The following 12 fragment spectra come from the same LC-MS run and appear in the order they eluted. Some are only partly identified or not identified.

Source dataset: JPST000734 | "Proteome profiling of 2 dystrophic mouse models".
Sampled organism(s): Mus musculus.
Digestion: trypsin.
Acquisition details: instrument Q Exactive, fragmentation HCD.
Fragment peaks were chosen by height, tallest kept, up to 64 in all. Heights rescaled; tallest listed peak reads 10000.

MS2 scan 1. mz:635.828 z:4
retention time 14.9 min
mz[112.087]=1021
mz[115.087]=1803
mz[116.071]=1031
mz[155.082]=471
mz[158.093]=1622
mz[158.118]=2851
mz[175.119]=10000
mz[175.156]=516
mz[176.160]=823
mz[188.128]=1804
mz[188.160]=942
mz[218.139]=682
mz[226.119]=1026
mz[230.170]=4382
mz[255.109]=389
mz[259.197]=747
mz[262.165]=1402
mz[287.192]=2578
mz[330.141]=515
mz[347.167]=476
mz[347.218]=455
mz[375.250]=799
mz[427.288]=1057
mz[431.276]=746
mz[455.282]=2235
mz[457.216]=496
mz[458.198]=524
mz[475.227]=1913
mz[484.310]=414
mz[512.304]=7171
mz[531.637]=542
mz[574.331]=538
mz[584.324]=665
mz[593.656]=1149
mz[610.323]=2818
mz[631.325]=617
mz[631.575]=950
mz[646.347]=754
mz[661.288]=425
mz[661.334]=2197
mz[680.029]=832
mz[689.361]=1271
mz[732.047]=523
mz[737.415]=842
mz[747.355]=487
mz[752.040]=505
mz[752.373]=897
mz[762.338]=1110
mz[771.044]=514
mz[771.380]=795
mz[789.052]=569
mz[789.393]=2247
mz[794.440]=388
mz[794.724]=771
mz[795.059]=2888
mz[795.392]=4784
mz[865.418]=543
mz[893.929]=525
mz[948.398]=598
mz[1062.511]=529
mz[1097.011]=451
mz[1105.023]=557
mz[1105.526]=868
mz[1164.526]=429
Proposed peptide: none found

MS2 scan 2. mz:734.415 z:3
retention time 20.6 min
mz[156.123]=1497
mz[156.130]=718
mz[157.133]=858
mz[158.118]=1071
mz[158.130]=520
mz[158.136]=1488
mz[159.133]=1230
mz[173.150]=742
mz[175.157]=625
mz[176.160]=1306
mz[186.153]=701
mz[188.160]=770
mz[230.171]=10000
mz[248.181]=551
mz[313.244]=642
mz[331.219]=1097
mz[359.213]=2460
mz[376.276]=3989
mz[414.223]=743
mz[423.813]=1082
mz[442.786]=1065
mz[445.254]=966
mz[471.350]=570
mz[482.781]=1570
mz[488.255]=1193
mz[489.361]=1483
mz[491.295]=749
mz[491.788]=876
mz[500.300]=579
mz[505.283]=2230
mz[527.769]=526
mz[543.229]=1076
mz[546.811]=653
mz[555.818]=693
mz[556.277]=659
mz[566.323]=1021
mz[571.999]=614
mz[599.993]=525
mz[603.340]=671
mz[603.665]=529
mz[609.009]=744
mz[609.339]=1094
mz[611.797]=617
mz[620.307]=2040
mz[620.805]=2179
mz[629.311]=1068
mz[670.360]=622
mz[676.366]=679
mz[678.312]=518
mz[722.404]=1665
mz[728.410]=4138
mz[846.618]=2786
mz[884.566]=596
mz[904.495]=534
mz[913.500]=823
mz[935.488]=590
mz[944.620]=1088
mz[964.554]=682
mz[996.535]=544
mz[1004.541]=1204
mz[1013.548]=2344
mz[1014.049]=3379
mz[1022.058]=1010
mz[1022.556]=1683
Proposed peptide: no peptide assigned

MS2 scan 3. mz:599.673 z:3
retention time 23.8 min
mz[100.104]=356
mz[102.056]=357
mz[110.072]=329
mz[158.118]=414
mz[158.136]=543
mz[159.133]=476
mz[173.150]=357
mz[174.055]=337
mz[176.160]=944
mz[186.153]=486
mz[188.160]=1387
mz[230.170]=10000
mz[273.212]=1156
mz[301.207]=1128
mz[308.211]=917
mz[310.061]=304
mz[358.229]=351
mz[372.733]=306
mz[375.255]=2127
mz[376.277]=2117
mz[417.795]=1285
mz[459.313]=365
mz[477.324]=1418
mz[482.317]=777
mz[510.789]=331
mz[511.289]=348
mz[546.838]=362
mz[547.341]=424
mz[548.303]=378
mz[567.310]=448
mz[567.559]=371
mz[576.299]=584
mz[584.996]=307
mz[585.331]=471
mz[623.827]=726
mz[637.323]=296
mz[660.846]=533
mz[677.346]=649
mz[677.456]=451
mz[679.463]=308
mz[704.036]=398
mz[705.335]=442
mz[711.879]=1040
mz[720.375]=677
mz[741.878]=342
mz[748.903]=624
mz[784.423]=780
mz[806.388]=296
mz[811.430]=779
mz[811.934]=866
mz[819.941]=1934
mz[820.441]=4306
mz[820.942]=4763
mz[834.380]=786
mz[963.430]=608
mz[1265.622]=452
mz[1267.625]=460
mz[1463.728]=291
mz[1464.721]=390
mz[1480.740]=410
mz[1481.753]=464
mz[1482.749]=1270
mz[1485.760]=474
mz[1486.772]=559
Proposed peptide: [+229.1629]-AGW[+31.9898]EEEK[+229.1629]TK[+229.1629] (prob. 90%)
Mods: a TMT 6/10/11-plex tag on the N-terminus, dioxidation on W3, a TMT 6/10/11-plex tag on K7 and a TMT 6/10/11-plex tag on K9
Protein: Nebulin (Neb, A0A571BF58)
Position in protein: 1781-1789
Order taken from the database: none
Ion assignments: 376.277 is y1; 477.324 is y2; 417.795 is y3++; 482.317 is y4++; 546.838 is y5++; 748.903 is y8++; 301.207 is b1; 358.229 is b2; 576.299 is b3; 705.335 is b4; 834.380 is b5; 963.430 is b6; 660.846 is b7++; 459.313 is y2-H2O; 711.879 is y7-NH3++; 273.212 is a1; 548.303 is a3; 677.346 is a4; 806.388 is a5; 102.056 is imm(E); 230.170 is intact tag; 547.341 is y5++ M+1

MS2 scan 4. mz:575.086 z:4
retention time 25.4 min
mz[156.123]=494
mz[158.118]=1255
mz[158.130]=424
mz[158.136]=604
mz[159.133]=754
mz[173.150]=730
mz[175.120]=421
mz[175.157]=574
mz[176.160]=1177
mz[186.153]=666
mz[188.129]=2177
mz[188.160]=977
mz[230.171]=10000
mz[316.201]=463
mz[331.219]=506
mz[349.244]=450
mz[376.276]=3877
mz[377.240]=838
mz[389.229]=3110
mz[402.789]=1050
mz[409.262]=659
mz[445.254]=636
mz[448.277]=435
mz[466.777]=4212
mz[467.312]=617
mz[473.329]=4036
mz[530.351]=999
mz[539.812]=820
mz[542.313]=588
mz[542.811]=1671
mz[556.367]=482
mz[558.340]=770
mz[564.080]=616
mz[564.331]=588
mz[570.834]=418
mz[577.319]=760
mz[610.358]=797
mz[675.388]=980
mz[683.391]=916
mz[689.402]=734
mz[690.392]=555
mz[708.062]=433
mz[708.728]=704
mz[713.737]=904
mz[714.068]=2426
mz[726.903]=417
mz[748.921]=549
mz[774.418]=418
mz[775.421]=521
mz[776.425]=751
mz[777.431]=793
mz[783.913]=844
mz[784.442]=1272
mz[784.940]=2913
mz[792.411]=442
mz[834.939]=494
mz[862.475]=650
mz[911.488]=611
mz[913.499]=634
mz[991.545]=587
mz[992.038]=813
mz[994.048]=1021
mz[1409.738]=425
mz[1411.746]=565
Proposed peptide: [+229.1629]-TK[+229.1629]EDEW[+3.9949]K[+229.1629]DTPK[+229.1629] (prob. 85%) / something unlisted (prob. 15%)
Mods: a TMT 6/10/11-plex tag on the N-terminus, a TMT 6/10/11-plex tag on K2, oxidation to kynurenine on W6, a TMT 6/10/11-plex tag on K7 and a TMT 6/10/11-plex tag on K11
Protein: Intermembrane lipid transfer protein VPS13C (Vps13c, Q8BX70)
Position in protein: 2218-2228
Order taken from the database: K2-E3, E5-K7
Ion assignments: 376.276 is y1; 473.329 is y2; 689.402 is y4; 683.391 is y7++; 331.219 is b1; 409.262 is b3++; 466.777 is b4++; 862.475 is b8++; 556.367 is y3-H2O; 610.358 is y6-NH3++; 792.411 is int DEW[+3.9949]K[+229.1629]; 230.171 is intact tag

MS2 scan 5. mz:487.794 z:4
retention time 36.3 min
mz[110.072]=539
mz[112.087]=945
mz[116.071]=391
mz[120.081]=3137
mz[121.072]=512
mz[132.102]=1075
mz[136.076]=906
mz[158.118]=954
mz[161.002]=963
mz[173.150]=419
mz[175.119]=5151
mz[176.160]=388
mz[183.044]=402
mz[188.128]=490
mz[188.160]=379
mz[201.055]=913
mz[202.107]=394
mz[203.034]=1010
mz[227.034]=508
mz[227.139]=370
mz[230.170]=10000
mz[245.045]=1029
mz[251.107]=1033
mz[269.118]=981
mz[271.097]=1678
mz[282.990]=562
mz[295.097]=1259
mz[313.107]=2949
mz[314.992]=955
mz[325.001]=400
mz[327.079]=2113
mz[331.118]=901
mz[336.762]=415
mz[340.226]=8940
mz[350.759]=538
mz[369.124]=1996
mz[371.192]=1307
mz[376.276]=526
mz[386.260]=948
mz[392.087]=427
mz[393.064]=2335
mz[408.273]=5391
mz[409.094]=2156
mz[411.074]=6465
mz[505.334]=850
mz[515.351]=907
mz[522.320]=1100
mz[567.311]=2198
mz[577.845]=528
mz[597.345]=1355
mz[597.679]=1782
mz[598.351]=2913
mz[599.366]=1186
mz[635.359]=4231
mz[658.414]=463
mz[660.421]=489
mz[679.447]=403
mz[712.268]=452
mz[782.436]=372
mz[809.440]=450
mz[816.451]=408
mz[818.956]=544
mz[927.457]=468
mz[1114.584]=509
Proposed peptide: [+229.1629]-LK[+229.1629]DID[-18.0106]EDFK[+229.1629]R (prob. 55%) / [+229.1629]-LK[+229.1629]DIDED[-18.0106]FK[+229.1629]R (prob. 15%) / [+229.1629]-LK[+229.1629]DIDE[-18.0106]DFK[+229.1629]R (prob. 15%)
Protein: Atlastin-2 (Atl2, Q6PA06)
Position in protein: 313-322
Ion assignments (best match): 175.119 is y1; 679.447 is y3; 340.226 is y3++; 567.311 is y7++; 350.759 is b2++; 408.273 is b3++; 577.845 is b6++; 635.359 is b7++; 515.351 is y2-NH3; 112.087 is imm(R-NH3); 120.081 is imm(F); 230.170 is intact tag

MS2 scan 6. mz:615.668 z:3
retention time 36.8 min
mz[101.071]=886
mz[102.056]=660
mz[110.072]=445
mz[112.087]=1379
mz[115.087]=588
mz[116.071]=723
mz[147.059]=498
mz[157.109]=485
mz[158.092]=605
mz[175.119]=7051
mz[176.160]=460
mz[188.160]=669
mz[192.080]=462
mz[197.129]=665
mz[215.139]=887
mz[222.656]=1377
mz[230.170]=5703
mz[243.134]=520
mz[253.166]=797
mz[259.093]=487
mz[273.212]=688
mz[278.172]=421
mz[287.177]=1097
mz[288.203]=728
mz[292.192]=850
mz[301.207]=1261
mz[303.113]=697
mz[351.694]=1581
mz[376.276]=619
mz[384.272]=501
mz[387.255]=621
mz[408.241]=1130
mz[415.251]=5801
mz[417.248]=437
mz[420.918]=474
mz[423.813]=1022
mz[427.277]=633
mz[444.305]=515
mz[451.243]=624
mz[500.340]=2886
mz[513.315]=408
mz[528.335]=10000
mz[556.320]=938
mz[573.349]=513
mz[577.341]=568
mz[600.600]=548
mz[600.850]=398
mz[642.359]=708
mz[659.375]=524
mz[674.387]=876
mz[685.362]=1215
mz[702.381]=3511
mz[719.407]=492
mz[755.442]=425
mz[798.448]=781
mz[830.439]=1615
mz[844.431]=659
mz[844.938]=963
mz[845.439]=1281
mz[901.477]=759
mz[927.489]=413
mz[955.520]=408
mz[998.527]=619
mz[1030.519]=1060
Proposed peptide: [+229.1629]-HEAMITDLEERLR isolated at M+3 (prob. 99%)
Mods: a TMT 6/10/11-plex tag on the N-terminus
Protein: Myosin-9 (Myh9, Q8VDD5)
Position in protein: 1025-1037
Order taken from the database: H1-D7, L8-E9
Ion assignments: 175.119 is y1; 288.203 is y2; 444.305 is y3; 222.656 is y3++; 573.349 is y4; 287.177 is y4++; 408.241 is y6++; 157.109 is y1-H2O; 158.092 is y1-NH3; 427.277 is y3-NH3; 556.320 is y4-NH3; 278.172 is y4-H2O++; 685.362 is y5-NH3; 798.448 is y6-NH3; 102.056 is imm(E); 110.072 is imm(H); 112.087 is imm(R-NH3); 230.170 is intact tag

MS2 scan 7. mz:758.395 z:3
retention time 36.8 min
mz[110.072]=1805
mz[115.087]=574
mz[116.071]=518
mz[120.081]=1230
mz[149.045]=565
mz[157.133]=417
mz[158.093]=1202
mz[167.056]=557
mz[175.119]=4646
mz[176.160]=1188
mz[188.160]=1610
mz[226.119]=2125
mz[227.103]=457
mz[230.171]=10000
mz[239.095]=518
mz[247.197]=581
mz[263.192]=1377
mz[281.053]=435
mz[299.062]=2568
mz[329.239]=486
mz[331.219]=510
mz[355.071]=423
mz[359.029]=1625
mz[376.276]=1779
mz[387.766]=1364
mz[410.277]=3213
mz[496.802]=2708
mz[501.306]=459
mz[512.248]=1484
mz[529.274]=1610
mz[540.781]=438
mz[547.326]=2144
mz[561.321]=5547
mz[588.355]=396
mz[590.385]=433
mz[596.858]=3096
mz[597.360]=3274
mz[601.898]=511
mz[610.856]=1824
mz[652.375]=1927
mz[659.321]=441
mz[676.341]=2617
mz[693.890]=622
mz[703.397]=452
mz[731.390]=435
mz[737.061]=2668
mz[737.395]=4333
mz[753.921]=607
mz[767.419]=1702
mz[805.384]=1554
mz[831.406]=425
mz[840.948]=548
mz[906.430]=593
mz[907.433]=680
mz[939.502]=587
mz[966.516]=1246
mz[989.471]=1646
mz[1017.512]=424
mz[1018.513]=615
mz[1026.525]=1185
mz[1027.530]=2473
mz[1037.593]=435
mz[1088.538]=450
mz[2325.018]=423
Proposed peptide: [+229.1629]-TNK[+229.1629]W[+3.9949]EVM[+15.9949]TEFPQER (prob. 90%)
Mods: a TMT 6/10/11-plex tag on the N-terminus, a TMT 6/10/11-plex tag on K3, oxidation to kynurenine on W4 and oxidation on M7
Protein: Kelch-like protein 41 (Klhl41, A2AUC9)
Position in protein: 519-532
Order taken from the database: N2-W4, P11-E13
Ion assignments: 175.119 is y1; 529.274 is y4; 676.341 is y5; 805.384 is y6; 906.430 is y7; 331.219 is b1; 496.802 is b4++; 561.321 is b5++; 610.856 is b6++; 158.093 is y1-NH3; 512.248 is y4-NH3; 659.321 is y5-NH3; 989.471 is y8-CH4SO; 1088.538 is y9-CH4SO; 737.061 is p-CH4SO+++; 120.081 is imm(F); 230.171 is intact tag; 737.395 is p-CH4SO+++ M+1; 907.433 is y7 M+1

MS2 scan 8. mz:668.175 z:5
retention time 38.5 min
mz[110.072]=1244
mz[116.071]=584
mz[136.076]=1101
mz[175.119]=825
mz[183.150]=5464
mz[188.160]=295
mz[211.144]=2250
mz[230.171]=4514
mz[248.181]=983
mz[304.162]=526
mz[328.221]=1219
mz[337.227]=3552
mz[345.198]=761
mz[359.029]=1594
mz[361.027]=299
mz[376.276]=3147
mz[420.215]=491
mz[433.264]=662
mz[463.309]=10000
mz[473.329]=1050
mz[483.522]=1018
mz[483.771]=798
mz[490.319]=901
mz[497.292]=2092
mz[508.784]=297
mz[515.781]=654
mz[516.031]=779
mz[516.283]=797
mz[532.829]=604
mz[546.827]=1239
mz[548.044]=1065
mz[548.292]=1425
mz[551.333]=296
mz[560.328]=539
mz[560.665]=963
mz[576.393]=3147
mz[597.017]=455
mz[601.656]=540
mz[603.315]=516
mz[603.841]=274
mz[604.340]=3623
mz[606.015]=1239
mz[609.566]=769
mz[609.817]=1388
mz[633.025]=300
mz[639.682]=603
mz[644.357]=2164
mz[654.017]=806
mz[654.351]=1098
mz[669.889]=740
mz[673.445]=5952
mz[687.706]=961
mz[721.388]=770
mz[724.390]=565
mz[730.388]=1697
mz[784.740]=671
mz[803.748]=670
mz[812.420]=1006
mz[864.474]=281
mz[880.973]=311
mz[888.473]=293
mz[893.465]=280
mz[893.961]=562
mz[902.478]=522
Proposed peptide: [+229.1629]-DK[+229.1629]YQVN[+0.9840]NK[+229.1629]HDEEYTPLPLSK[+229.1629] isolated at M+1 (prob. 70%) / [+229.1629]-DK[+229.1629]YQVNN[+0.9840]K[+229.1629]HDEEYTPLPLSK[+229.1629] isolated at M+1 (prob. 15%) / something unlisted (prob. 15%)
Protein: Phospholipase A and acyltransferase 3 (Plaat3, Q8R3U1)
Position in protein: 72-91
Ion assignments (best match): 376.276 is y1; 463.309 is y2; 576.393 is y3; 673.445 is y4; 337.227 is y4++; 345.198 is b1; 433.264 is b3++; 497.292 is b4++; 546.827 is b5++; 604.340 is b6++; 560.328 is b8+++; 606.015 is b9+++; 644.357 is b10+++; 730.388 is b12+++; 784.740 is b13+++; 888.473 is b16+++; 328.221 is y4-H2O++; 183.150 is int PL-CO; 211.144 is int PL; 724.390 is int N[+0.9840]NK[+229.1629]H; 110.072 is imm(H); 136.076 is imm(Y); 230.171 is intact tag; 560.665 is b8+++ M+1

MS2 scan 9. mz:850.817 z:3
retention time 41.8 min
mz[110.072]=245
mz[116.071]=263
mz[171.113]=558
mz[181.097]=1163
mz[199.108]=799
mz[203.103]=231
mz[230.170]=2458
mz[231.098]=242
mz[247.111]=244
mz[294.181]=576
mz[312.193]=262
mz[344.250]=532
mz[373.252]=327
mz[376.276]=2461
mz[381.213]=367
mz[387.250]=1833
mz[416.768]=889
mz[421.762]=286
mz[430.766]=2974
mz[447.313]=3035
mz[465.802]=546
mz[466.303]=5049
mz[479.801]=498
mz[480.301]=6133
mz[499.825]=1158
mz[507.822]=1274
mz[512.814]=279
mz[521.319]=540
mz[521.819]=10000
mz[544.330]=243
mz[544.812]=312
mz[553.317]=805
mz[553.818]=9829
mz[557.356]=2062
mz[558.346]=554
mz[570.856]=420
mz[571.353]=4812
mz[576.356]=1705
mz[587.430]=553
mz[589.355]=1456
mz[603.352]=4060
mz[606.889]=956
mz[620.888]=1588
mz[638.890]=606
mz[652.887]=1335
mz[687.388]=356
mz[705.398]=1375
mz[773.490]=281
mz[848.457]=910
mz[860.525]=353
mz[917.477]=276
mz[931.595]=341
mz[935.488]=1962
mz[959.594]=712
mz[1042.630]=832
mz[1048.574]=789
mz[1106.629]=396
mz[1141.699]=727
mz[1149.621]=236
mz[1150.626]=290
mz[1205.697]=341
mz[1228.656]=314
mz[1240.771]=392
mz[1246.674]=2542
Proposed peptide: [+229.1629]-K[+229.1629]GESVM[+15.9949]VVPTLSE[+14.0157]EEAK[+229.1629] (prob. 90%)
Mods: a TMT 6/10/11-plex tag on the N-terminus, a TMT 6/10/11-plex tag on K1, oxidation on M6, methylation on E13 and a TMT 6/10/11-plex tag on K17
Protein: Peroxiredoxin-6 (Prdx6, O08709)
Position in protein: 183-199
Order taken from the database: G2-E3
Ion assignments: 376.276 is y1; 447.313 is y2; 576.356 is y3; 705.398 is y4; 848.457 is y5; 935.488 is y6; 1048.574 is y7; 1149.621 is y8; 1246.674 is y9; 587.430 is b1; 773.490 is b3; 387.250 is b3++; 860.525 is b4; 430.766 is b4++; 959.594 is b5; 480.301 is b5++; 1106.629 is b6; 553.818 is b6++; 1205.697 is b7; 603.352 is b7++; 652.887 is b8++; 558.346 is y3-H2O; 687.388 is y4-H2O; 917.477 is y6-H2O; 1228.656 is y9-H2O; 421.762 is b4-H2O++; 1042.630 is b6-CH4SO; 544.812 is b6-H2O++; 1141.699 is b7-CH4SO; 1240.771 is b8-CH4SO; 931.595 is a5; 171.113 is int PT-CO; 181.097 is int PT-H2O; 199.108 is int PT; 203.103 is int SE[+14.0157]-CO; 231.098 is int SE[+14.0157]; 247.111 is int VM[+15.9949]; 294.181 is int PTL-H2O; 312.193 is int PTL; 230.170 is intact tag; 1150.626 is y8 M+1

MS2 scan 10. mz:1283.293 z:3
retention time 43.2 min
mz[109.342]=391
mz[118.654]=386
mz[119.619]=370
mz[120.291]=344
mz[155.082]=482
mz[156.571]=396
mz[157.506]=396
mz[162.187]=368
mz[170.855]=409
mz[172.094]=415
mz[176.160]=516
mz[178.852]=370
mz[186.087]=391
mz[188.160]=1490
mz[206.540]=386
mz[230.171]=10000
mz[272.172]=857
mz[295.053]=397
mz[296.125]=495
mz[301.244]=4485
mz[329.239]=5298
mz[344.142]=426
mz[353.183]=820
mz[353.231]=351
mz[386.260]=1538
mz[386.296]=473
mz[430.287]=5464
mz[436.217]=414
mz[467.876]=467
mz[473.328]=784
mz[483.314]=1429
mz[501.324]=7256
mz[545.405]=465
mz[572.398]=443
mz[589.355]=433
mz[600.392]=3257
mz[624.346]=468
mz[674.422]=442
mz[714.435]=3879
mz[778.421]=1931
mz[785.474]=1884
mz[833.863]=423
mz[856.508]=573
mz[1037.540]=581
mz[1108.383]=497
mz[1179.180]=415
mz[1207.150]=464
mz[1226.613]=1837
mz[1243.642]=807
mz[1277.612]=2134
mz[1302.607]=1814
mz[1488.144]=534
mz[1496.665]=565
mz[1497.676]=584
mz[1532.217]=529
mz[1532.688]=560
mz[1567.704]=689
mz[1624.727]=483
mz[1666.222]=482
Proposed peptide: [+229.1629]-VTAVNAAGNSEPSEASNFISC[+57.0215]REPSYTPGPPSAPR isolated at M+1 (prob. 85%) / something unlisted (prob. 15%)
Mods: a TMT 6/10/11-plex tag on the N-terminus and carbamidomethylation on C21
Protein: Titin (Ttn, A2ASS6)
Position in protein: 31104-31138
Order taken from the database: G8-E11, P12-E23, P24-T27, P28-G29, P30-A33, P34-R35
Ion assignments: 272.172 is y2; 624.346 is y6; 778.421 is y8; 1226.613 is y12; 1302.607 is y24++; 329.239 is b1; 430.287 is b2; 501.324 is b3; 600.392 is b4; 714.435 is b5; 785.474 is b6; 856.508 is b7; 1243.642 is b11; 483.314 is b3-H2O; 301.244 is a1; 473.328 is a3; 572.398 is a4; 155.082 is int PG; 186.087 is int NA; 353.183 is int TPGP; 436.217 is int PGPPS; 230.171 is intact tag

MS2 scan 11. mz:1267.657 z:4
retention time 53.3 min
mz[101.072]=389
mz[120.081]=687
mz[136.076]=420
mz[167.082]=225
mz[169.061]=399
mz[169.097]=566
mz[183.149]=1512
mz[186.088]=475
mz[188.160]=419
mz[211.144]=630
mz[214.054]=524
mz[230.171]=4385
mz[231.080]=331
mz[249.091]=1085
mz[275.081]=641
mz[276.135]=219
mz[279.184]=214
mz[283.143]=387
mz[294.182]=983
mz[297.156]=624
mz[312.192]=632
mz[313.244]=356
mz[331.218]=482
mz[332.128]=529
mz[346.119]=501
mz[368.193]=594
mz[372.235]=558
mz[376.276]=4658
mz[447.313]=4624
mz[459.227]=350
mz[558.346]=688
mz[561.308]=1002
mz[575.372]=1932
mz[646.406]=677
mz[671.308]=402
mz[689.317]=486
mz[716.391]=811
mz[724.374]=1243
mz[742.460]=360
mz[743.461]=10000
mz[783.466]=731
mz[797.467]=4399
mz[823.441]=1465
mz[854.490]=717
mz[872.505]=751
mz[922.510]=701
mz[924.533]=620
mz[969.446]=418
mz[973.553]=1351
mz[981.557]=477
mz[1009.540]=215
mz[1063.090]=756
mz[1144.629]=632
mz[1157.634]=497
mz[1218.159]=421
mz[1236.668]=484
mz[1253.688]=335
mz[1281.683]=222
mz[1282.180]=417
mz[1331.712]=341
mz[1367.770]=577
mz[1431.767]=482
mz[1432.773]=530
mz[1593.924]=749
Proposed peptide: [+229.1629]-TTEYVVSNLK[+229.1629]PGVN[+0.9840]YYFQVSAVNC[+57.0215]AGQGEPITM[+15.9949]TEPAQAK[+229.1629] isolated at M+1 (prob. 80%) / [+229.1629]-TTEYVVSNLK[+229.1629]PGVNYYFQVSAVNC[+57.0215]AGQGEPITM[+15.9949]TEPAQAK[+229.1629] isolated at M+2 (prob. 5%)
Protein: Titin (Ttn, A2ASS6)
Position in protein: 29013-29052
Ion assignments (best match): 376.276 is y1; 447.313 is y2; 575.372 is y3; 646.406 is y4; 743.461 is y5; 372.235 is y5++; 872.505 is y6; 973.553 is y7; 1431.767 is y11; 716.391 is y11++; 331.218 is b1; 561.308 is b3; 724.374 is b4; 823.441 is b5; 922.510 is b6; 1009.540 is b7; 1236.668 is b9; 1593.924 is b10; 797.467 is b10++; 981.557 is b14++; 1063.090 is b15++; 1218.159 is b17++; 1282.180 is b18++; 1331.712 is b19++; 558.346 is y3-NH3; 854.490 is y6-H2O; 1157.634 is y9-CH4SO; 1367.770 is y11-CH4SO; 169.097 is int PA; 183.149 is int PI-CO; 186.088 is int GQ; 211.144 is int PI; 231.080 is int TM[+15.9949]-H2O; 249.091 is int TM[+15.9949]; 275.081 is int NC[+57.0215]; 276.135 is int FQ; 294.182 is int PIT-H2O; 297.156 is int PAQ; 312.192 is int PIT; 346.119 is int NC[+57.0215]A; 368.193 is int PAQA; 459.227 is int PITM[+15.9949]; 689.317 is int PITM[+15.9949]TE; 101.072 is imm(Q); 120.081 is imm(F); 136.076 is imm(Y); 230.171 is intact tag; 1432.773 is y11 M+1

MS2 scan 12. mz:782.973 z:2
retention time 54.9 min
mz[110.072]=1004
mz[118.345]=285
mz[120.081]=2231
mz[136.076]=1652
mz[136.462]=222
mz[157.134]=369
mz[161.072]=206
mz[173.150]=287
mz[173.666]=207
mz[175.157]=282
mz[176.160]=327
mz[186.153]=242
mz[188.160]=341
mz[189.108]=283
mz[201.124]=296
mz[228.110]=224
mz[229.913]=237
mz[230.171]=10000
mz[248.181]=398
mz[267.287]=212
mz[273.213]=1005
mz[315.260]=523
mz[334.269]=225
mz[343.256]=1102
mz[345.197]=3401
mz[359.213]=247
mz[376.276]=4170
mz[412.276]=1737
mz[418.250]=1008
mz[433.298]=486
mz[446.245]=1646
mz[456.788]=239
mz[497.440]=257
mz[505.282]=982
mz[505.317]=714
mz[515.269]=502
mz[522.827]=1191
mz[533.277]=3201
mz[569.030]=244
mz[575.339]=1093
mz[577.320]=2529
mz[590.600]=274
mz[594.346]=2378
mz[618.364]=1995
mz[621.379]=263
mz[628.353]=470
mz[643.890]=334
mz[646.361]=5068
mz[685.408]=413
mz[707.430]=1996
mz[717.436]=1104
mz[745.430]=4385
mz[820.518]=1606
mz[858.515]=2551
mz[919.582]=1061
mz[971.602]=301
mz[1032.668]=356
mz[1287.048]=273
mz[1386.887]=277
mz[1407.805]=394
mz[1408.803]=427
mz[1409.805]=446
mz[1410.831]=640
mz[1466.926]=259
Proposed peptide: [+229.1629]-DTSLVILW[+31.9898]K[+229.1629] (prob. 90%)
Mods: a TMT 6/10/11-plex tag on the N-terminus, dioxidation on W8 and a TMT 6/10/11-plex tag on K9
Protein: Myomesin 2 (Myom2, Q14BI5)
Position in protein: 826-834
Order taken from the database: none
Ion assignments: 376.276 is y1; 594.346 is y2; 707.430 is y3; 820.518 is y4; 919.582 is y5; 1032.668 is y6; 345.197 is b1; 446.245 is b2; 533.277 is b3; 646.361 is b4; 745.430 is b5; 858.515 is b6; 971.602 is b7; 577.320 is y2-NH3; 515.269 is b3-H2O; 628.353 is b4-H2O; 418.250 is a2; 505.282 is a3; 618.364 is a4; 717.436 is a5; 201.124 is int SL; 230.171 is intact tag